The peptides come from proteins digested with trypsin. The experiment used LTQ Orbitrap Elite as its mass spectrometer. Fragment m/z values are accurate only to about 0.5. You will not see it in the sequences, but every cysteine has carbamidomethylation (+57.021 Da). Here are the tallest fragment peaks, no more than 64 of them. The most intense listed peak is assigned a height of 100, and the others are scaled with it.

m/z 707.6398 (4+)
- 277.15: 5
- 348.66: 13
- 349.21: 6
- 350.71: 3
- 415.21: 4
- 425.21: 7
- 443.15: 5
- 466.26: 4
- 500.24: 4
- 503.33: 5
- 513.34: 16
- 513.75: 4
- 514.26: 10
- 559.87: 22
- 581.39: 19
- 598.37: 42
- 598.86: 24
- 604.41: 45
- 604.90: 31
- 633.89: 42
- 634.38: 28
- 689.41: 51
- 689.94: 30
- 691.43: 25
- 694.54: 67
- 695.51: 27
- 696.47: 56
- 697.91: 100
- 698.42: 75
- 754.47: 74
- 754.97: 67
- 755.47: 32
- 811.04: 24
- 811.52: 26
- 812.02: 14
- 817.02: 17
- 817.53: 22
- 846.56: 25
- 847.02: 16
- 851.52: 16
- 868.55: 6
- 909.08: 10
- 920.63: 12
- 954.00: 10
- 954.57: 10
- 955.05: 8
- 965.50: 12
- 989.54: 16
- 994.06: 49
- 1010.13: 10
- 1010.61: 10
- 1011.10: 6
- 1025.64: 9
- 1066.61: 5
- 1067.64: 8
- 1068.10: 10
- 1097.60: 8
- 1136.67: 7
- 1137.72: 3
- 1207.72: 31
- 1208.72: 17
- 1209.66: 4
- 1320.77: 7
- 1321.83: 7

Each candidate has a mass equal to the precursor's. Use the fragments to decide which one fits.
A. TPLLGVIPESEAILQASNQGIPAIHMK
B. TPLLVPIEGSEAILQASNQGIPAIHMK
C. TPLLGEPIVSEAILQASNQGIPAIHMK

Answer: A, TPLLGVIPESEAILQASNQGIPAIHMK.

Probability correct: 99%
Labelled peaks: 415.21 [y3], 696.47 [y6], 348.66 [y6(2+)], 598.37 [y11(2+)], 633.89 [y12(2+)], 697.91 [y13(2+)], 754.47 [y14(2+)], 503.33 [y14(3+)], 811.04 [y15(2+)], 846.56 [y16(2+)], 954.57 [y18(2+)], 1067.64 [y20(2+)], 425.21 [b4], 581.39 [b6], 694.54 [b7], 920.63 [b9], 1136.67 [b11], 1207.72 [b12], 604.41 [b12(2+)], 1320.77 [b13], 817.02 [b16(2+)], 1066.61 [b21(2+)], 989.54 [b10-H2O], 851.52 [b17-H2O(2+)], 1010.13 [b20(2+) or y19-H2O(2+)], 695.51 [b7 isotope], 1137.72 [b11 isotope], 1208.72 [b12 isotope], 1321.83 [b13 isotope]